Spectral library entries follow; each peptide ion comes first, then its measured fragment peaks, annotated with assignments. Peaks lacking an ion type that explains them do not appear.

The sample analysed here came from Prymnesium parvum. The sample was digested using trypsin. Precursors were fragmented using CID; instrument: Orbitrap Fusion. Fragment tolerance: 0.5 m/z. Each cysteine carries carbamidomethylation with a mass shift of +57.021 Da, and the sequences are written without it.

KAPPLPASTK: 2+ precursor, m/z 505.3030
182.08 311 [b_2-H2O]
200.17 1263 [b_2]
405.73 9999 [y_8²⁺]
441.31 741 [y_9²⁺]
496.23 4502 [precursor-H2O²⁺]
713.41 807 [y_7]
810.53 5253 [y_8]
881.57 2727 [y_9]
P(correct): 95%

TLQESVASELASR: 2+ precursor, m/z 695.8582
262.19 4619 [y_2]
333.18 2137 [y_3]
446.29 4052 [y_4]
472.19 1070 [b_4]
559.28 1666 [b_5]
575.35 2119 [y_5]
579.82 2131 [y_11-H2O²⁺]
588.77 4992 [y_11²⁺]
640.39 3986 [b_6-H2O]
658.39 2795 [b_6]
662.21 3159 [y_6]
686.82 4201 [precursor-H2O²⁺]
711.42 2629 [b_7-H2O]
729.33 1997 [b_7]
733.46 9999 [y_7]
734.46 1686 [y_7+i]
832.35 1709 [y_8]
919.54 3125 [y_9]
945.36 1058 [b_9]
1040.57 1072 [b_10-H2O]
1048.56 2455 [y_10]
1111.53 1316 [b_11-H2O]
1129.58 2065 [b_11]
1176.55 1725 [y_11]
P(correct): 99%

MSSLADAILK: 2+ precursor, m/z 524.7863
191.08 1148 [a_2]
201.16 688 [b_2-H2O]
219.08 2707 [b_2]
242.15 576 [y_2-H2O]
260.21 1025 [y_2]
288.18 1149 [b_3-H2O]
373.19 832 [y_3]
391.23 720 [a_4]
401.20 1538 [b_4-H2O]
406.77 8163 [y_8-H2O²⁺]
419.19 1317 [b_4]
444.21 1116 [y_4]
459.27 579 [y_9²⁺]
490.17 1139 [b_5]
515.80 7719 [precursor-H2O²⁺]
559.32 2614 [y_5]
630.41 7582 [y_6]
743.51 1968 [y_7]
830.52 9999 [y_8]
902.51 930 [b_9]
917.55 5727 [y_9]
P(correct): 99%